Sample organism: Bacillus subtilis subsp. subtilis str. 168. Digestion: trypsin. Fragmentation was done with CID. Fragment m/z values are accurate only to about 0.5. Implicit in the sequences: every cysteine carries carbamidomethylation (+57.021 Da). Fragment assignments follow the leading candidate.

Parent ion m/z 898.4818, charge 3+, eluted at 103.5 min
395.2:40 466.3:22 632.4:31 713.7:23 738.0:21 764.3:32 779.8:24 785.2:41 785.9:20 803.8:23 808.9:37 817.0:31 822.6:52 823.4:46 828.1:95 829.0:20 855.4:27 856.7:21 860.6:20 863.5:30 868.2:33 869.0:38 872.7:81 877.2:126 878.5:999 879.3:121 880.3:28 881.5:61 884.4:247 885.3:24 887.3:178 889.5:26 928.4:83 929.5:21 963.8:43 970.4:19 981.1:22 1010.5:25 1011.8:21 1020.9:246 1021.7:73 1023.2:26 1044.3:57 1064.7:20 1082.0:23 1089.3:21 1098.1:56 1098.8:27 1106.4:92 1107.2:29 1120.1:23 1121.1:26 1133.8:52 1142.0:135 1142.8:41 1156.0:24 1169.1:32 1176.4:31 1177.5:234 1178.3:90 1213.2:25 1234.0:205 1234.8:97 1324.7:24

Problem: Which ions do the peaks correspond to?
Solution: 632.4 [y6], 860.6 [y8 +EV], 828.1 [y14²⁺], 877.2 [y15²⁺ +V], 928.4 [y16²⁺ +T], 1020.9 [y18²⁺ +NA], 1106.4 [y19²⁺ +K(+43.01)], 1142.0 [y20²⁺ +A], 1177.5 [y21²⁺ +A], 1234.0 [y22²⁺ +I], 395.2 [b4-NH3]

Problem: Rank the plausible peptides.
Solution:
1. QVIAAK(+43.01)NATVQTFVRYEVGEGIEK (85%)

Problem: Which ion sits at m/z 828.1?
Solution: Ion: y14²⁺. m/z: 828.1. Corresponds to the last 14 residues (QTFVRYEVGEGIEK), charge 2+.